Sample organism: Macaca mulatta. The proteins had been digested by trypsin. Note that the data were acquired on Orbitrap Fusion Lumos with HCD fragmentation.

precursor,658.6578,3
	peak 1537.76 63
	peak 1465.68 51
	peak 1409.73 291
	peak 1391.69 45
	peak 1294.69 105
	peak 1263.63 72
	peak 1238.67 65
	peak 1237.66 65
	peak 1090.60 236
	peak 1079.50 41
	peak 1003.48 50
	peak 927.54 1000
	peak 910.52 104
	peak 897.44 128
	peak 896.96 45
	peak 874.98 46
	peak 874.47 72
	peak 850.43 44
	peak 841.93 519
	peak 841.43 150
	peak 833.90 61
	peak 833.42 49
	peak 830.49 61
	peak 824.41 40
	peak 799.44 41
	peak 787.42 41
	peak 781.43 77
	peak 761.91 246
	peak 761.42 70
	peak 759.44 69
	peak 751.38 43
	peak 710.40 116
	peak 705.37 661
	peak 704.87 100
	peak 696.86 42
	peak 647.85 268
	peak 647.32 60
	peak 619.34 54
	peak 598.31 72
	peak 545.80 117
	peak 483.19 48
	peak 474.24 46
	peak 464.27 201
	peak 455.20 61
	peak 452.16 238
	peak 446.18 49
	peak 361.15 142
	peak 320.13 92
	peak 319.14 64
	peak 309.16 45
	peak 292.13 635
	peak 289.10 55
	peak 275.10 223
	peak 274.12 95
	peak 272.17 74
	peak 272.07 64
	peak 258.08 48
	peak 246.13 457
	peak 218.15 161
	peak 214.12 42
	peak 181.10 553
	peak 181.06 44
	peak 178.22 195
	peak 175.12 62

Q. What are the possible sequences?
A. YQC(cam)IN(deam)GFYPATRGNIAK
Confidence in the match: 99%

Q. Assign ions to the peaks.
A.
| m/z | ion |
|---|---|
| 927.54 | y9 |
| 705.37 | y13^2+ |
| 292.13 | b2 |
| 841.93 | y15^2+ |
| 1409.73 | y13 |
| 647.85 | y12^2+ |
| 761.91 | y14^2+ |
| 452.16 | b3 |
| 1090.60 | y10 |
| 275.10 | b2-NH3 |
| 464.27 | y9^2+ |
| 218.15 | y2 |
| 897.44 | y16-NH3^2+ |
| 545.80 | y10^2+ |
| 1294.69 | y12 |
| 910.52 | y9-NH3 |
| 274.12 | b2-H2O |
| 320.13 | internal-N(deam)GF |
| 759.44 | y7 |
| 1237.66 | y11 |
| 830.49 | y8 |
| 289.10 | internal-QC(cam) |
| 619.34 | y11^2+ |
| 833.42 | y15-NH3^2+ |
| 446.18 | internal-C(cam)IN(deam)G |
| 483.19 | internal-N(deam)GFY |
| 896.96 | y16-H2O^2+ |
| 696.86 | y13-NH3^2+ |

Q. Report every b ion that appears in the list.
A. b2 and b3.